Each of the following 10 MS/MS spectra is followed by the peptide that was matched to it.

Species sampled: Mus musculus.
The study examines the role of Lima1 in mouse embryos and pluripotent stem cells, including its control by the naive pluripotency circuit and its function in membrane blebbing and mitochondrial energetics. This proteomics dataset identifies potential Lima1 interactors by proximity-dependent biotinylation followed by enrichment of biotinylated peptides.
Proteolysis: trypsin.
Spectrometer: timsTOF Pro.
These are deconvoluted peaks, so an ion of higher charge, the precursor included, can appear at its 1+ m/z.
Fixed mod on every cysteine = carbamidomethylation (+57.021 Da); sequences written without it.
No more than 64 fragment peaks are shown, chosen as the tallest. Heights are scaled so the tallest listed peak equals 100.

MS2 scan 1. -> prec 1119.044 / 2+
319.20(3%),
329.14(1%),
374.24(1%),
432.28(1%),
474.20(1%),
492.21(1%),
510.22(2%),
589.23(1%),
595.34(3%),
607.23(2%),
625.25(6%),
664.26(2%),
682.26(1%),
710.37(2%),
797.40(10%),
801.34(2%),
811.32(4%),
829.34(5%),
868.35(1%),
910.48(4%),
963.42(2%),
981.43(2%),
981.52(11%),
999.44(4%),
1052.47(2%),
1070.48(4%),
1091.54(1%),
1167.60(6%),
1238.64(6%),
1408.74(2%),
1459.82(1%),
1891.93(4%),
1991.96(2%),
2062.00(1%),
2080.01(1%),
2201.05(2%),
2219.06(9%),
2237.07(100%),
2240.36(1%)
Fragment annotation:
mz,ion
319.20,y3+
329.14,b4-H2O+
432.28,y4+
492.21,b5-H2O+
510.22,b5+
595.34,y5+
607.23,b6-H2O+
625.25,b6+
664.26,b7-H2O+
682.26,b7+
710.37,y6+
797.40,y7+
801.34,a8+
811.32,b8-H2O+
829.34,b8+
868.35,b9-H2O+
910.48,y8+
981.43,b10-H2O+
981.52,y9+
999.44,b10+
1052.47,b11-H2O+
1070.48,b11+
1167.60,y10+
1238.64,y11+
1408.74,y13+
1991.96,y18+
2237.07,precursor+
First choice: GTSTYDGFGLAWAISDYIATK
Confidence: near certain, 99%

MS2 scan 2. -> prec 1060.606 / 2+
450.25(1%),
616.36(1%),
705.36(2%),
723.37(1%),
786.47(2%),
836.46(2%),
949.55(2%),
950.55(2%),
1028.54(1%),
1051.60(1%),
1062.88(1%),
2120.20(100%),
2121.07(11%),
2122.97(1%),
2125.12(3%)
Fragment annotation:
mz,ion
450.25,b4+
616.36,y6+
705.36,b7-H2O+
723.37,b7+
786.47,y8+
836.46,b8+
949.55,b9+
950.55,b9+ isotope
1051.60,precursor-H2O++
2120.20,precursor+
First choice: HLQASSVLISGLQGLGVEIAK
Confidence: very likely, 90%

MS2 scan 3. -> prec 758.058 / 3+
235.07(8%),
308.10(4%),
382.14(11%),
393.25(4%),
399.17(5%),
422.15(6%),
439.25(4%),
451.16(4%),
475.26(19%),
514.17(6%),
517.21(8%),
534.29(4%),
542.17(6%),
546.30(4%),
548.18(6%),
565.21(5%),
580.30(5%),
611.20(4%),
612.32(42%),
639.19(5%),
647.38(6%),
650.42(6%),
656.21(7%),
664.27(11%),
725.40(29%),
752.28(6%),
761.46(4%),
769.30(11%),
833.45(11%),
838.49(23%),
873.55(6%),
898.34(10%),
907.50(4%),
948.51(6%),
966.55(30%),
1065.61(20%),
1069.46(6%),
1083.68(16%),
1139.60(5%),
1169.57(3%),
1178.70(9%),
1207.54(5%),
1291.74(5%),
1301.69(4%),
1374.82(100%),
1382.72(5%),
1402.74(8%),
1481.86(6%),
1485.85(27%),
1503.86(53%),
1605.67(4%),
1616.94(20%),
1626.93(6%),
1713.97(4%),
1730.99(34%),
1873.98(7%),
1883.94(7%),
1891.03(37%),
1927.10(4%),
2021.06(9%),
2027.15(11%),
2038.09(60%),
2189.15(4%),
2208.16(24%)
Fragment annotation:
mz,ion
235.07,b2+
382.14,b3+
422.15,internal FCN
439.25,internal LEPV
475.26,y4+
514.17,a4+
517.21,internal CNLE
542.17,b4+
612.32,y5+
639.19,b5-NH3+
650.42,internal PVLVQL
656.21,b5+
725.40,y6+
752.28,b6-NH3+
769.30,b6+
838.49,y7+
898.34,b7+
966.55,y8+
1065.61,y9+
1178.70,y10+
1207.54,b10+
1374.82,y12+
1485.85,y13-H2O+
1503.86,y13+
1616.94,y14+
1713.97,y15-NH3+
1730.99,y15+
1873.98,y16-NH3+
1891.03,y16+
2021.06,y17-NH3+
2038.09,y17+
First choice: SM(ox)FCNLEPVLVQLIHSVNR
Confidence: near certain, 99%

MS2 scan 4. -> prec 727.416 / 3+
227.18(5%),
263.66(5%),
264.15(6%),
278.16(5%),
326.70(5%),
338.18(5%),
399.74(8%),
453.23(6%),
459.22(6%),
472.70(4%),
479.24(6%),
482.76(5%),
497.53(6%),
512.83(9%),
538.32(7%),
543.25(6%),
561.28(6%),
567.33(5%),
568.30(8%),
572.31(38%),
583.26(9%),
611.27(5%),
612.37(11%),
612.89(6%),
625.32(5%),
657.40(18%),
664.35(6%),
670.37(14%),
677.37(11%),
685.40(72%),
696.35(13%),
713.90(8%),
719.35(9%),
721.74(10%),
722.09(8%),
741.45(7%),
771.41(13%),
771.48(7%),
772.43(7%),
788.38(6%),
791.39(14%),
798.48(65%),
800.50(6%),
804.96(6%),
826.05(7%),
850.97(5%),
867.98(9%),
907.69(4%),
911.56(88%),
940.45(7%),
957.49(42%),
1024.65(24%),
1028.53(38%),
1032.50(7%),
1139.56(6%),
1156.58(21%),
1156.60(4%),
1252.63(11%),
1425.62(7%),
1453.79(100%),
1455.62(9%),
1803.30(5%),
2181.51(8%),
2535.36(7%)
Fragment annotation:
mz,ion
227.18,internal LI
338.18,internal SHL
399.74,b7++
512.83,b9++
572.31,b5+
612.37,b11++
657.40,a6+
670.37,y5+
685.40,b6+
721.74,precursor-NH3+++
771.41,y6+
798.48,b7+
804.96,y13++
867.98,b15++
911.56,b8+
957.49,y7+
1024.65,b9+
1028.53,y8+
1139.56,y9-NH3+
1156.60,y9+
First choice: RLSSQLILLQAWTSHLWK
Confidence: near certain, 99%

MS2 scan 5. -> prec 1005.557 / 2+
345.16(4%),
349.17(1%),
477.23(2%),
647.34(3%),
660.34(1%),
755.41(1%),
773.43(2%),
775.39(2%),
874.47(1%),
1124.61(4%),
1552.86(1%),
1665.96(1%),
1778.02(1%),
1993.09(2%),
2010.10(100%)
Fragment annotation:
mz,ion
345.16,b3+
349.17,y3+
477.23,y5+
647.34,y7+
660.34,b6+
755.41,b7-H2O+
773.43,b7+
775.39,y8+
874.47,y9+
1124.61,y11+
1552.86,y15+
1665.96,y16+
2010.10,precursor+
First choice: CAILTTLIHLVQGLGADSK
Confidence: near certain, 99%

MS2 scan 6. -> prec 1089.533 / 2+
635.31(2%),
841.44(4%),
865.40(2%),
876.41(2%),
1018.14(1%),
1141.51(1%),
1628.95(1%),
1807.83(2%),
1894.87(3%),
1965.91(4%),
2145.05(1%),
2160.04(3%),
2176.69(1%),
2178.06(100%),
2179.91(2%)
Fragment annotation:
mz,ion
635.31,y7+
841.44,b9+
865.40,y9+
1141.51,y11+
1807.83,y18+
1894.87,y19+
1965.91,y20+
2178.06,precursor+
First choice: LVASGPSQTPVFETEGSAGTSR
Confidence: very likely, 90%

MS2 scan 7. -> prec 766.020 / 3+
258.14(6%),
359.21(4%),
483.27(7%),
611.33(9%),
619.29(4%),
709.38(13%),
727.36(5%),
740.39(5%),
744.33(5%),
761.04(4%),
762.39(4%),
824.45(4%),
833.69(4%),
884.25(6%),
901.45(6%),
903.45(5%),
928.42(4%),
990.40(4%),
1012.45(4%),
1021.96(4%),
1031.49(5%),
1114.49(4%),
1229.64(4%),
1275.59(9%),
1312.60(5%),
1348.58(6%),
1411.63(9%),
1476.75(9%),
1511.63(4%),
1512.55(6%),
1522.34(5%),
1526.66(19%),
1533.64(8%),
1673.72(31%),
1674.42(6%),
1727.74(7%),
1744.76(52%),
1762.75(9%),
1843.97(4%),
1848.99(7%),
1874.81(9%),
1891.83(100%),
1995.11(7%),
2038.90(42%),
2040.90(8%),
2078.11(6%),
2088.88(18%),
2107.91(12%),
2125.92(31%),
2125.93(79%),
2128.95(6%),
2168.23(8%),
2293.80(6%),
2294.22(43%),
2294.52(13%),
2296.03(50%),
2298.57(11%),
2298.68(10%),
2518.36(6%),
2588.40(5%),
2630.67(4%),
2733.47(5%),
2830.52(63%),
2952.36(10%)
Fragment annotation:
mz,ion
258.14,b3+
483.27,y4+
611.33,y5+
1031.49,y8+
1411.63,y11+
1526.66,y12+
1673.72,y13+
1727.74,y14-NH3+
1744.76,y14+
1874.81,y15-NH3+
1891.83,y15+
2038.90,y16+
2107.91,y17-H2O+
2125.93,y17+
2296.03,precursor+
First choice: GLSFFAFDHNEEYQQAQHK
Confidence: near certain, 99%

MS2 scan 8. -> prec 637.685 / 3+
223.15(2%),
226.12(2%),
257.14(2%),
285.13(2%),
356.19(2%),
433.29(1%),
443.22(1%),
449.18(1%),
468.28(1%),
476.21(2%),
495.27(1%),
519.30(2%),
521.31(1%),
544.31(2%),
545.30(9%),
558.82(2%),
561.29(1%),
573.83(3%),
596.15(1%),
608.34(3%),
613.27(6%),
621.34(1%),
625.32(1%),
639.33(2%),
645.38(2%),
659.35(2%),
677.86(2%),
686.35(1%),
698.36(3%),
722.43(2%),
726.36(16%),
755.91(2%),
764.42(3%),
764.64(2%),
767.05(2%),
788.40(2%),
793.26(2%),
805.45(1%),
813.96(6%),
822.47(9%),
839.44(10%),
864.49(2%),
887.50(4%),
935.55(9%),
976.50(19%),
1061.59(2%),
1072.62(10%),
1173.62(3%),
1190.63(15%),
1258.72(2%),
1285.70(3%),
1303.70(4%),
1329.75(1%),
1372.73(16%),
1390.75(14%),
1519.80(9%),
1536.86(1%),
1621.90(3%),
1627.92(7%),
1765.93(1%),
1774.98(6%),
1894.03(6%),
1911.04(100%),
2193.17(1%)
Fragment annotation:
mz,ion
257.14,a2+
285.13,b2+
468.28,y8++
476.21,internal FAEQ
519.30,y13+++
521.31,y4+
545.30,b9++
608.34,y5+
613.27,b5+
698.36,a6+
726.36,b6+
805.45,y7-NH3+
813.96,y14++
822.47,y7+
839.44,b7+
887.50,y15++
935.55,y8+
976.50,b8+
1072.62,y9+
1190.63,b10+
1285.70,b11-H2O+
1303.70,b11+
1372.73,b12-H2O+
1390.75,b12+
1519.80,b13-H2O+
1911.04,precursor+
First choice: HFAEQLLHLTLSFLNK
Confidence: near certain, 99%

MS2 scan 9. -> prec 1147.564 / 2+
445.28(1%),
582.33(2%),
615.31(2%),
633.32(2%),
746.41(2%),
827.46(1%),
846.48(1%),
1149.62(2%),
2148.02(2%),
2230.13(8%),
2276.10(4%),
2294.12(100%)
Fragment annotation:
mz,ion
445.28,y4+
582.33,y5+
615.31,b6-H2O+
633.32,b6+
746.41,b7+
827.46,b8-H2O+
2148.02,b18+
2294.12,precursor+
First choice: FATLAELVQYYM(ox)EHHGQLK
Confidence: very likely, 90%

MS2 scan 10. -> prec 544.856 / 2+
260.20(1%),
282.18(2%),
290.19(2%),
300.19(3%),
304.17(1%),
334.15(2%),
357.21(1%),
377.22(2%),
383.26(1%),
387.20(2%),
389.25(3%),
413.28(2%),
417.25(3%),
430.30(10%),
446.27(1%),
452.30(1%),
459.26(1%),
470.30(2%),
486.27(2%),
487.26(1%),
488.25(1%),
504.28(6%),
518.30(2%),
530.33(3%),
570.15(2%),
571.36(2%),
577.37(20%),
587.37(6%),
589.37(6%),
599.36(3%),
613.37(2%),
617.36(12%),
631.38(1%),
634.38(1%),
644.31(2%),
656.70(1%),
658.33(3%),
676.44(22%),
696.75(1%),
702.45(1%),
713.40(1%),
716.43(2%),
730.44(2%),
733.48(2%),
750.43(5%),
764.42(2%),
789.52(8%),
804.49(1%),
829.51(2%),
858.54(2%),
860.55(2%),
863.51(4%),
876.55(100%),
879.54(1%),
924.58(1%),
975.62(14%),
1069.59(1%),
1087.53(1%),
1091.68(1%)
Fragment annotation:
mz,ion
260.20,y2+
282.18,b3-H2O+
300.19,b3+
413.28,b4+
417.25,internal LVFG
430.30,y4+
577.37,y5+
676.44,y6+
716.43,b7+
789.52,y7+
829.51,b8+
858.54,y8-H2O+
876.55,y8+
924.58,b9-H2O+
975.62,y9+
First choice: LVSLVFGLLK
Confidence: near certain, 99%